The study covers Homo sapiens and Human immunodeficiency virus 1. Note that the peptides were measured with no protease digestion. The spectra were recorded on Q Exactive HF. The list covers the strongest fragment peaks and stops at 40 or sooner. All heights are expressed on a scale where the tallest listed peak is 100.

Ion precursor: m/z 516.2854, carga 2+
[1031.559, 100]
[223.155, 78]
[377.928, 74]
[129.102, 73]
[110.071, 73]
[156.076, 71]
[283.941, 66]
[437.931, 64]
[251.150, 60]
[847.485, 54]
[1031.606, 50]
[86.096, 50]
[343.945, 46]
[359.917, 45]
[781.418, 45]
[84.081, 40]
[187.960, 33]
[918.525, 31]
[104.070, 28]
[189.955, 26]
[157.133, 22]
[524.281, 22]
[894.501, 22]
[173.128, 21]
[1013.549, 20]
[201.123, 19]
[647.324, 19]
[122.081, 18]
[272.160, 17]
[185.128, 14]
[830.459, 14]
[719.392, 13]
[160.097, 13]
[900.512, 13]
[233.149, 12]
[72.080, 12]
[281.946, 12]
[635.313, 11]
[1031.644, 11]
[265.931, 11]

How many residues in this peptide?
9 amino acid residues.

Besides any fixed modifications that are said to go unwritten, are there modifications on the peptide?
Modifications to report: none.

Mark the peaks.
156.076: y1 +H, 524.281: y5, 781.418: y7 +KE, 894.501: y8 +I, 251.150: b2 +HI, 635.313: y6-H2O, 223.155: a2, 1031.559: prec, 272.160: int(LGT), 84.081: immonium K-NH3, 86.096: immonium L/I, 110.071: immonium H

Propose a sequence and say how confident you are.
HIKEPLGTH - very high, 99%

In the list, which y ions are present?
y1, y5, y7 and y8.

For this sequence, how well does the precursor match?
The computed m/z is 516.2853; the error is therefore +0.3 ppm.

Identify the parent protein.
Pre-rRNA-processing protein TSR1 homolog (TSR1, Q2NL82, Homo sapiens), residues 740 to 748.